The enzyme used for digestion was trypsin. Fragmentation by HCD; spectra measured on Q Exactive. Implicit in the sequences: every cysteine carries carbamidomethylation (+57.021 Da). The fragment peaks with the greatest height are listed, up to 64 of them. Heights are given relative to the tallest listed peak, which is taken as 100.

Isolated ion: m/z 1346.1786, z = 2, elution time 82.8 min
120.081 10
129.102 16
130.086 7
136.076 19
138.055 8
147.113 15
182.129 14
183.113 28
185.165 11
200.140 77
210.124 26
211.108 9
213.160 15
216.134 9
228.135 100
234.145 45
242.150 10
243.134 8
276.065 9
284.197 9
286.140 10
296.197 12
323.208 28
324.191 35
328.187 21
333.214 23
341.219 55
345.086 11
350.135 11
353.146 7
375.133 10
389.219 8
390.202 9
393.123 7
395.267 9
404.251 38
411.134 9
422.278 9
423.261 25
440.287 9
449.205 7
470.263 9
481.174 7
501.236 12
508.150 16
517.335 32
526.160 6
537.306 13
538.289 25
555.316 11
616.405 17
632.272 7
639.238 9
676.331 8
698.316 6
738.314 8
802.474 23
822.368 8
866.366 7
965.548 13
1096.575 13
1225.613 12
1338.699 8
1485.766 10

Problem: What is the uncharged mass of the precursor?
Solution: 2690.343 Da; that is (m/z − 1.00728) times 2.

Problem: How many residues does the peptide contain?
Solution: Residues: 23.

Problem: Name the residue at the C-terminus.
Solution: Lysine, K.

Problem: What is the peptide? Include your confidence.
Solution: QVIVDCSYLQFLEMYGEVLAVSK
Posterior probability: 0.99
Not ruled out: nothing close

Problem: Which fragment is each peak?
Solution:
228.135: b2
200.140: a2
341.219: b3
234.145: y2
404.251: y4
324.191: b3-17
517.335: y5
323.208: b3-18
210.124: b2-18
538.289: b5-17
423.261: b4-17
333.214: y3
802.474: y8
328.187: int(IVD)
136.076: immonium Y
616.405: y6
129.102: y1-18
147.113: y1
213.160: int(VI)
537.306: b5-18
1096.575: y10
1225.613: y11
185.165: int(VI-28)
350.135: int(YGE)
555.316: b5
286.140: int(GEV)
120.081: immonium F
242.150: int(LQ)
375.133: int(VDC)
1485.766: y13
411.134: int(CSY)
276.065: int(DC)
440.287: b4
216.134: y2-18
211.108: b2-17
390.202: int(FLE)
422.278: b4-18
284.197: int(VLA)
1338.699: y12
389.219: int(LQF)
243.134: int(LE)
393.123: int(CSY-18)
481.174: int(EMYG)
130.086: y1-17
449.205: int(YGEV)
526.160: int(DCSY)
698.316: b6-17

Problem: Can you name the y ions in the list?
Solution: y1, y2, y3, y4, y5, y6, y8, y10, y11, y12 and y13.

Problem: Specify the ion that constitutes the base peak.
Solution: At m/z 228.135 the ion is b2, which denotes the first 2 residues (QV), charge 1+.

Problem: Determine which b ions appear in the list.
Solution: b2, b3, b4 and b5.

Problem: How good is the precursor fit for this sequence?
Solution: Compared with the calculated m/z (1346.1741), the error amounts to +3.4 ppm.